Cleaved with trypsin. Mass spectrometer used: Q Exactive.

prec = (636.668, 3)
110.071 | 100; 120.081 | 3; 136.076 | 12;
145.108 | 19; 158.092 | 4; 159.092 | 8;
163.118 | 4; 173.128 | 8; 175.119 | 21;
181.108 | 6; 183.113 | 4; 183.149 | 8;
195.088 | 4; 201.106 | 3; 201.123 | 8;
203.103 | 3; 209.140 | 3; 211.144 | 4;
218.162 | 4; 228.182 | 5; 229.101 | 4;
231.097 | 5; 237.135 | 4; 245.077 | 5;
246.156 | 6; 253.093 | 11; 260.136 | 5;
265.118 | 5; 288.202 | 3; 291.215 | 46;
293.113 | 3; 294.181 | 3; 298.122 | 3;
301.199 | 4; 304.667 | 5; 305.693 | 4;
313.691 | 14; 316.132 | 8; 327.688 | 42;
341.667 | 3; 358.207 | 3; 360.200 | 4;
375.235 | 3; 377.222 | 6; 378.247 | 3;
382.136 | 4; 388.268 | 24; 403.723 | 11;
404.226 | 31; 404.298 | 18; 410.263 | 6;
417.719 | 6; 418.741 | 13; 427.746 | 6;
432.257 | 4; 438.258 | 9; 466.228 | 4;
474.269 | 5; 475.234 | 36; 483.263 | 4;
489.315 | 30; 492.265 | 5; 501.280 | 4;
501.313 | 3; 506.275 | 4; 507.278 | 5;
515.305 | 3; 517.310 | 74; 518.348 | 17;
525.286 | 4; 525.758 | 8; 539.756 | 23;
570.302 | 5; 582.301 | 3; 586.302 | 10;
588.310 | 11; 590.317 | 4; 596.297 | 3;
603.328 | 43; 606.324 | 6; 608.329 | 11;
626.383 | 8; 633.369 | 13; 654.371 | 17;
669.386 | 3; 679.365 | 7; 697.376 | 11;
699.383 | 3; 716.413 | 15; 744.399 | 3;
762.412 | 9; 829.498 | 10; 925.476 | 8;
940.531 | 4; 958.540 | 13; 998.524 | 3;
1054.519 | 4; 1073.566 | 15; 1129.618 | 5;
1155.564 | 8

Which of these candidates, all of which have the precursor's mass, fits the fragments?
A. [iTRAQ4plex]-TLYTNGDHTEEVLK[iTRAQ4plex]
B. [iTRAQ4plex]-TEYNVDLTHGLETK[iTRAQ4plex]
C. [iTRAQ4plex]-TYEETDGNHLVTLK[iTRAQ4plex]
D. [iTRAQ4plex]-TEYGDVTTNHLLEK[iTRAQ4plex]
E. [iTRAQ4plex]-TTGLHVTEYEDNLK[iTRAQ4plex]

Best fit: E
Compare the matched b and y ions: 4 for A, 2 for B, 3 for C, 2 for D and 15 for E.

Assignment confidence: 99%
Fragment matches: 110.071 is imm H, 136.076 is imm Y, 145.108 is whole tag, 173.128 is int. VT-CO, 183.113 is int. VT-H2O, 201.123 is int. VT, 203.103 is int. TE-CO, 209.140 is int. HV-CO, 218.162 is a1, 231.097 is int. TE, 237.135 is int. HV, 245.077 is int. ED, 246.156 is b1, 265.118 is int. EY-CO, 291.215 is y1, 293.113 is int. EY, 327.688 is b5 2+, 377.222 is b6 2+, 404.226 is b3, 404.298 is y2, 418.741 is b7-H2O 2+, 427.746 is b7 2+, 483.263 is b8-H2O 2+, 489.315 is a4, 492.265 is b8 2+, 501.313 is y3-NH3, 517.310 is b4, 633.369 is y4, 654.371 is b5, 744.399 is y5-H2O, 762.412 is y5, 925.476 is y6, 1054.519 is y7, 1155.564 is y8
Another precursor seems to contribute: [iTRAQ4plex]-VGHSTAHDEIIPMSIR, charge 3, m/z 636.34; its peaks: 175.119 is y1, 288.202 is y2, 301.199 is b2, 375.235 is y3, 438.258 is b3, 506.275 is y4, 525.286 is b4, 603.328 is y5, 697.376 is b6, 716.413 is y6, 829.498 is y7, 958.540 is y8, 1073.566 is y9